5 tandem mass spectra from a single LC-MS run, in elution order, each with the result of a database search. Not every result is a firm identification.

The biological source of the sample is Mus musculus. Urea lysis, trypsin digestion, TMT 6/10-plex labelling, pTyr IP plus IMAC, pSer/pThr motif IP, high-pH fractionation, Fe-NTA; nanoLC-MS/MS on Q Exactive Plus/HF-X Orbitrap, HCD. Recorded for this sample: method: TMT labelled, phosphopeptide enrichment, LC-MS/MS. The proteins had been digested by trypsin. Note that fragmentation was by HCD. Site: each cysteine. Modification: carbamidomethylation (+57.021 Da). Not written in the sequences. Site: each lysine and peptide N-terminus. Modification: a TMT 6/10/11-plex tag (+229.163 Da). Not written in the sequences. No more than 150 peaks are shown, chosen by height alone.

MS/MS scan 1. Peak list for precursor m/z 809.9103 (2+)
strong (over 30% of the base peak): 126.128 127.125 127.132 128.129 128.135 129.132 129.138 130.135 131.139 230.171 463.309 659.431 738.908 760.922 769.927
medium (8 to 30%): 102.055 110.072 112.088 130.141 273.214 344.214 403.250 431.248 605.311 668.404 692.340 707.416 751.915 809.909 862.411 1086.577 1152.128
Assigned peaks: 463.309 (y2 +SK), 659.431 (y4 +PV), 344.214 (b1 +N), 431.248 (b2 +S), 605.311 (b4 +SS), 692.340 (b5 +S), 862.411 (b7-98), 403.250 (a2), 760.922 (parent-98^2), 809.909 (parent^2), 230.171 (intact tag), 126.128 (reporter), 127.125 (reporter), 127.132 (reporter), 128.129 (reporter), 128.135 (reporter), 129.132 (reporter), 129.138 (reporter), 130.135 (reporter), 130.141 (reporter), 131.139 (reporter)
Likeliest peptide: NSSSSTS[Phospho]PVSK - 0.80; NSSSST[Phospho]SPVSK - 0.15
The doubt is over which residue is modified.
Taxon: Mus musculus

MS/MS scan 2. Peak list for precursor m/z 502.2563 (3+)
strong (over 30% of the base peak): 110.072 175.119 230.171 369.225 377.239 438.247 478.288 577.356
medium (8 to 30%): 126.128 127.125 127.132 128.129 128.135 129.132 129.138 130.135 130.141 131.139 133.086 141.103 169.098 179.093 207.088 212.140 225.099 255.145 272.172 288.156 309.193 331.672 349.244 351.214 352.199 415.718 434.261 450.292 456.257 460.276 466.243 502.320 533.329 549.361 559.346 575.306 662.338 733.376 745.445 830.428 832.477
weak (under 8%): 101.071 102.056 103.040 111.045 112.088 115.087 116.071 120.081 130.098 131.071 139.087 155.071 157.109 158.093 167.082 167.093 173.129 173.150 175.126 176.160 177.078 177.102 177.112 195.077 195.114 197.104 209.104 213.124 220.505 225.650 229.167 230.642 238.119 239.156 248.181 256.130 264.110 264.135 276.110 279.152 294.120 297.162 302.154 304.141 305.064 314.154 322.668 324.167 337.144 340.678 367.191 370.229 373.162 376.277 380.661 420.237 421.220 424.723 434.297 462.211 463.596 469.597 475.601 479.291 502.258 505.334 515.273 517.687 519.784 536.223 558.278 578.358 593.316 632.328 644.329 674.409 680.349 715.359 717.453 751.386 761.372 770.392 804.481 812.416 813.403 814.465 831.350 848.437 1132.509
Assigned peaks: 175.119 (y1 +R), 272.172 (y2 +P), 369.225 (y3 +P), 536.223 (y4 +S[Phospho]), 337.144 (y5^2 +H), 380.661 (y6^2 +S), 831.350 (y7 +A), 377.239 (b1 +F), 478.288 (b2 +T), 577.356 (b3 +V), 674.409 (b4 +P), 745.445 (b5 +A), 832.477 (b6 +S), 157.109 (y1-18), 158.093 (y1-17), 255.145 (y2-17), 351.214 (y3-18), 352.199 (y3-17), 438.247 (y4-98), 575.306 (y5-98), 288.156 (y5-98^2), 662.338 (y6-98), 331.672 (y6-98^2), 733.376 (y7-98), 367.191 (y7-98^2), 830.428 (y8-98), 415.718 (y8-98^2), 460.276 (b2-18), 559.346 (b3-18), 814.465 (b6-18), 519.784 (b8-98^2), 349.244 (a1), 450.292 (a2), 549.361 (a3), 717.453 (a5), 804.481 (a6), 469.597 (parent-98^3), 502.258 (parent^3), 141.103 (internal PA-28), 169.098 (internal PA), 195.114 (internal PP), 197.104 (internal SH-28), 207.088 (internal SH-18), 225.099 (internal SH), 238.119 (internal PAS-18), 256.130 (internal PAS), 305.064 (internal HS[Phospho]), 110.072 (Imm-H), 112.088 (Imm-R-17), 120.081 (Imm-F), 230.171 (intact tag), 126.128 (reporter), 127.125 (reporter), 127.132 (reporter), 128.129 (reporter), 128.135 (reporter), 129.132 (reporter), 129.138 (reporter), 130.135 (reporter), 130.141 (reporter), 131.139 (reporter), 370.229 (y3 iso1), 479.291 (b2 iso1), 578.358 (b3 iso1)
Likeliest peptide: FTVPASHS[Phospho]PPR - 0.99
PTMs: phosphorylation on S8; Calculated mass: 1503.7438 Da; Mass error: +2.2 ppm; Bonds covered: 10 of 10; Taxon: Mus musculus

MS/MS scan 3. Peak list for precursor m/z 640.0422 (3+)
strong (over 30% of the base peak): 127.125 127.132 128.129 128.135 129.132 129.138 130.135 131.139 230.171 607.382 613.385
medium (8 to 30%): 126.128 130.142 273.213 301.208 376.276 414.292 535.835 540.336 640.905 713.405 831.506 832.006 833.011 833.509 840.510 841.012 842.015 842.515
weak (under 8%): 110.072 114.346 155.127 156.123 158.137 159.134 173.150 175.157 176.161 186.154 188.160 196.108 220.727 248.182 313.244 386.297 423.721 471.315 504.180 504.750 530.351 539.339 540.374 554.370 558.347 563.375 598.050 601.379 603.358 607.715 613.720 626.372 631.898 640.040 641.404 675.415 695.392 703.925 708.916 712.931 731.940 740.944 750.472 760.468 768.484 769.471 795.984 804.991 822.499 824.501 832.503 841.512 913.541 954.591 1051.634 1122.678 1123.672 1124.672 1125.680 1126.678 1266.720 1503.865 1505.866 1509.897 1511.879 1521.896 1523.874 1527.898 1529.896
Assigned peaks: 376.276 (y1 +K), 539.339 (y2 +Y), 626.372 (y3 +S), 713.405 (y4 +S), 535.835 (y5^2 +K), 301.208 (b1 +A), 414.292 (b2 +L), 471.315 (b3 +G), 603.358 (b7^2), 695.392 (y4-18), 631.898 (y7-18^2), 675.415 (y8-98^2), 703.925 (y9-98^2), 760.468 (y10-98^2), 540.336 (b4-98), 750.472 (b6-98), 554.370 (b7-98^2), 273.213 (a1), 386.297 (a2), 607.382 (parent-98^3), 640.040 (parent^3), 230.171 (intact tag), 126.128 (reporter), 127.125 (reporter), 127.132 (reporter), 128.129 (reporter), 128.135 (reporter), 129.132 (reporter), 129.138 (reporter), 130.135 (reporter), 130.142 (reporter), 131.139 (reporter), 607.715 (parent-98^3 iso1)
Likeliest peptide: ALGS[Phospho]PLKSSYK - 0.98
PTMs: phosphorylation on S4; Calculated mass: 1917.0945 Da; Mass error: +5.3 ppm; Bonds covered: 8 of 10; Taxon: Mus musculus

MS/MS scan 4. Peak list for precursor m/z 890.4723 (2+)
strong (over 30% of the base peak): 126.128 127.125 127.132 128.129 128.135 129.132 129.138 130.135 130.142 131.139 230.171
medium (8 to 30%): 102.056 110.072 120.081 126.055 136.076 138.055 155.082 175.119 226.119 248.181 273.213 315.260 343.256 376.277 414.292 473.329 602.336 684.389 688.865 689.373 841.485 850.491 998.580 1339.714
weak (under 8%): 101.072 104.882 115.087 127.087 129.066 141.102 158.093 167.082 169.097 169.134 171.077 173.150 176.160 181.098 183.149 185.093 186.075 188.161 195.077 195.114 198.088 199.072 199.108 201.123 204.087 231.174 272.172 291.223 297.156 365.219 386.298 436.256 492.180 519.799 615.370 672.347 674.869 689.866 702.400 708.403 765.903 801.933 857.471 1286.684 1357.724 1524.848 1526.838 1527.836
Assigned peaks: 175.119 (y1 +R), 689.373 (y6), 998.580 (y9 +PVL), 343.256 (b1 +L), 414.292 (b2 +A), 615.370 (b4 +SN), 158.093 (y1-17), 672.347 (y6-17), 1339.714 (y13-98), 684.389 (b5-98), 315.260 (a1), 386.298 (a2), 473.329 (a3), 841.485 (parent-98^2), 297.156 (internal PQA), 101.072 (Imm-Q), 120.081 (Imm-F), 230.171 (intact tag), 126.128 (reporter), 127.125 (reporter), 127.132 (reporter), 128.129 (reporter), 128.135 (reporter), 129.132 (reporter), 129.138 (reporter), 130.135 (reporter), 130.142 (reporter), 131.139 (reporter), 231.174 (intact tag iso1)
Likeliest peptide: LASNS[Phospho]PVLPQAFAR - 0.90
PTMs: phosphorylation on S5; Calculated mass: 1778.9283 Da; Mass error: +1.0 ppm; Bonds covered: 6 of 13; Taxon: Mus musculus

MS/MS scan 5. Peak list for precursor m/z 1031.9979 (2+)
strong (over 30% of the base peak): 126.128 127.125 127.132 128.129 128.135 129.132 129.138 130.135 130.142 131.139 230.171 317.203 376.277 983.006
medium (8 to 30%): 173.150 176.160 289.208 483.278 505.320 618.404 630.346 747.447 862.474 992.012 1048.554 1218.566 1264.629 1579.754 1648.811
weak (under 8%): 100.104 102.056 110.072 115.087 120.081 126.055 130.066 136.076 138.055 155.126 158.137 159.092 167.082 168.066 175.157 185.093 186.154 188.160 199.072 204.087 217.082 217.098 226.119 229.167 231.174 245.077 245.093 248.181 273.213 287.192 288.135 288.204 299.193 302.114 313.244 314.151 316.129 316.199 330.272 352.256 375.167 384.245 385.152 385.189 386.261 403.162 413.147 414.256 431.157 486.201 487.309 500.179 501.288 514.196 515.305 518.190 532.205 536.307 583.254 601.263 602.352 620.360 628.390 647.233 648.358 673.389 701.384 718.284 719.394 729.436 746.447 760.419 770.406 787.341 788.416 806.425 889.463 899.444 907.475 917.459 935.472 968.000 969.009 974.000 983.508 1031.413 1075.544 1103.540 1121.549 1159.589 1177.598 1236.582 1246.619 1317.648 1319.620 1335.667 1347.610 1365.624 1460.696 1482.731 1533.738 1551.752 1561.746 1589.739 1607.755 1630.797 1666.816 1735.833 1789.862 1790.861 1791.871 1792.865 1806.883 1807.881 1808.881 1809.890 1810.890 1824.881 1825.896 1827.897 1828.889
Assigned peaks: 376.277 (y1 +K), 505.320 (y2 +E), 618.404 (y3 +I), 747.447 (y4 +E), 862.474 (y5 +D), 1048.554 (y6 +W), 1177.598 (y7 +E), 1264.629 (y8 +S), 1335.667 (y9 +A), 1482.731 (y10 +F), 317.203 (b1 +S), 414.256 (b2 +P), 487.309 (y2-18), 729.436 (y4-18), 1159.589 (y7-18), 1246.619 (y8-18), 1317.648 (y9-18), 1551.752 (y11-98), 1648.811 (y12-98), 483.278 (b3-98), 630.346 (b4-98), 701.384 (b5-98), 788.416 (b6-98), 917.459 (b7-98), 1103.540 (b8-98), 1218.566 (b9-98), 1347.610 (b10-98), 1460.696 (b11-98), 1589.739 (b12-98), 289.208 (a1), 386.261 (a2), 983.006 (parent-98^2), 199.072 (internal SE-18), 217.082 (internal SE), 245.077 (internal DE), 288.135 (internal EW-28), 302.114 (internal WD), 316.129 (internal EW), 385.152 (internal SEW-18), 403.162 (internal SEW), 413.147 (internal EWD-18), 431.157 (internal EWD), 518.190 (internal SEWD), 102.056 (Imm-E), 120.081 (Imm-F), 159.092 (Imm-W), 230.171 (intact tag), 126.128 (reporter), 127.125 (reporter), 127.132 (reporter), 128.129 (reporter), 128.135 (reporter), 129.132 (reporter), 129.138 (reporter), 130.135 (reporter), 130.142 (reporter), 131.139 (reporter), 231.174 (intact tag iso1), 983.508 (parent-98^2 iso1)
Likeliest peptide: SPS[Phospho]FASEWDEIEK - 0.65; SPSFAS[Phospho]EWDEIEK - 0.30
The doubt is over which residue is modified.